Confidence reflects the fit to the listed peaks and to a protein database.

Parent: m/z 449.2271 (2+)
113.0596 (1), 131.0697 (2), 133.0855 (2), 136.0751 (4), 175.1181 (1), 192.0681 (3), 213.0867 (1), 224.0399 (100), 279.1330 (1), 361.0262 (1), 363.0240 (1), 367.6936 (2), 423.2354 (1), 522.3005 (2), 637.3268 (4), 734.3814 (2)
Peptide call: YPDVTFR (prob. 90%)
Mods: none; Formula: C42H60N10O12; Monoisotopic mass: 896.4392 Da; Matched intensity: 12%; Bond coverage: 5 of 6; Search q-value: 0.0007; Precursor neutral mass: 896.440 Da
Assignments: immonium Y at 136.0751 | y1 at 175.1181 | y6^2 at 367.6936 | y3 at 423.2354 | y4 at 522.3005 | y5 at 637.3268 | y6 at 734.3814

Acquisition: Digestion enzyme: trypsin. Mass spectrometer: Q Exactive HF.